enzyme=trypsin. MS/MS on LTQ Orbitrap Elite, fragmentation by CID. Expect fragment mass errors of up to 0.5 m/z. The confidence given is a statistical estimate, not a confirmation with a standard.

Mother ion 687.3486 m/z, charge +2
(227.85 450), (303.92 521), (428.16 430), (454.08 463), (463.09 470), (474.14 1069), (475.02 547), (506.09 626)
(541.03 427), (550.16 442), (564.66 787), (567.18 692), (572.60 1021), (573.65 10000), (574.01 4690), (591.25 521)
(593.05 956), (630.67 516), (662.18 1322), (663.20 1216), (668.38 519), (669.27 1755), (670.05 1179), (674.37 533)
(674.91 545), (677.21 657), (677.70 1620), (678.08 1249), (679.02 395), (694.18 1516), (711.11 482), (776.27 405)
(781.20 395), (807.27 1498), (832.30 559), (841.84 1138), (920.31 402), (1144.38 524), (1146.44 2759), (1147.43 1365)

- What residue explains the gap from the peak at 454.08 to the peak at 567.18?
  The observed gap, 113.10, agrees with the residue mass of leucine or isoleucine (L/I), 113.08.

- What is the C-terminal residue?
  It is arginine (R).

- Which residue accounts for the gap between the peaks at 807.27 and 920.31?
  The difference is 113.04, which corresponds to leucine or isoleucine (L/I), residue mass 113.08.

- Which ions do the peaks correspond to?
  303.92 [y2 +ER], 506.09 [y4 +SD], 593.05 [y5 +S], 694.18 [y6 +T], 807.27 [y7 +L], 920.31 [y8 +I], 1146.44 [y10 +PE], 573.65 [y10 2+], 630.67 [y11 2+ +N], 454.08 [b4], 567.18 [b5 +I], 781.20 [b7 +LT], 677.21 [y6-NH3], 564.66 [y10-H2O 2+], 550.16 [b5-NH3], 662.18 [b6-H2O], 678.08 [prec-H2O 2+], 1147.43 [y10 isotope]

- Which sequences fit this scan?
  - INPEILTSSDER - 0.99

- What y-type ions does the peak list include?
  y2, y4, y5, y6, y7, y8, y10 and y11.

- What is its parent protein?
  Peptide deformylase (def, A0A1S9GYG5, Rhizobium laguerreae), residues 76 to 87.

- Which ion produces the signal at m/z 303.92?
  The peak at m/z 303.92 is the ion y2, which here means the last 2 residues (ER), charge 1+.

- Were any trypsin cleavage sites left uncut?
  No site was missed.